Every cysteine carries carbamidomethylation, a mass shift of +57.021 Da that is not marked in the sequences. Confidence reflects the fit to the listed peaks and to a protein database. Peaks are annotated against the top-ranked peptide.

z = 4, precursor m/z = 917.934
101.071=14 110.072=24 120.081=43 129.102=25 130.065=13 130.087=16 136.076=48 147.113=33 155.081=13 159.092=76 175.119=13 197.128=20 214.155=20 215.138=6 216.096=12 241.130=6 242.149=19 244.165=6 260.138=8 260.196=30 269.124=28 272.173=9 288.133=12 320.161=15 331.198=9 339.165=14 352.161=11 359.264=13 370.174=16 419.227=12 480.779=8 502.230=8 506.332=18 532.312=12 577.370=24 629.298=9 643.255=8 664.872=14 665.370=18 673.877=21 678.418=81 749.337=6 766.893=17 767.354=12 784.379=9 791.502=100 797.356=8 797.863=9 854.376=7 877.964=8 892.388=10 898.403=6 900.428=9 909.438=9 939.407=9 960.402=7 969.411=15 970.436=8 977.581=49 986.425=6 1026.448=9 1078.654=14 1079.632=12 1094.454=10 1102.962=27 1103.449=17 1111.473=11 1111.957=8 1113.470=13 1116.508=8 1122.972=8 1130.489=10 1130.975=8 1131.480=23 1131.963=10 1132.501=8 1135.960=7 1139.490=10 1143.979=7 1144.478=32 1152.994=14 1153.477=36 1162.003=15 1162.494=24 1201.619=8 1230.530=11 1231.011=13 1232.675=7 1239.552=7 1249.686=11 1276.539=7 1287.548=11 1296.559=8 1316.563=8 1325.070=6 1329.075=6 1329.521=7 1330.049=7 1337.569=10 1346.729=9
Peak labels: 101.071: a1; 110.072: H immonium; 120.081: F immonium; 129.102: y1-H2O; 130.087: y1-NH3; 136.076: Y immonium; 147.113: y1; 155.081: int PG; 159.092: W immonium; 197.128: int LT-H2O; 214.155: a2; 215.138: int LT; 216.096: int NT; 242.149: b2; 260.138: int TW-CO; 260.196: y2; 269.124: int PGN; 288.133: int TW; 320.161: int TAF; 331.198: y6-NH3^2+; 339.165: b3-NH3; 359.264: y3; 370.174: int GNTP; 419.227: int TAFV; 480.779: y8-NH3^2+; 502.230: b4-NH3; 506.332: y4; 577.370: y5; 629.298: b5-H2O; 664.872: y12-H2O^2+; 665.370: y12-H2O^2+ iso1; 673.877: y12^2+; 678.418: y6; 784.379: b6; 791.502: y7; 854.376: b7-NH3; 960.402: b17-NH3^2+; 969.411: b8-NH3; 977.581: y8; 986.425: b8; 1102.962: b21-NH3^2+; 1111.473: b21^2+; 1130.489: b10; 1152.994: b22-H2O^2+; 1153.477: b22-NH3^2+; 1232.675: y11-NH3; 1249.686: y11; 1337.569: b26-H2O^2+
ID: QLNYQHSDGSYSTFGNHGGGNTPGNTWLTAFVLK [90%]
Modified residues: none
Elemental formula: C163H234N46O52
Theoretical neutral mass: 3667.7080 Da
Explained intensity: 66%
Bond coverage: 15 of 33
Source protein: Pregnancy zone protein (Pzp, Q61838)
Organism: Mus musculus
Precursor neutral mass: 3667.707 Da

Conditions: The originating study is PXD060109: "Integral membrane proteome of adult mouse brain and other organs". Sample source (organism): Mus musculus. Conditions of this sample: genotype: wild type; material: lung; extract: integral membrane fraction (carbonate-extracted); time: adult. The digestion used trypsin.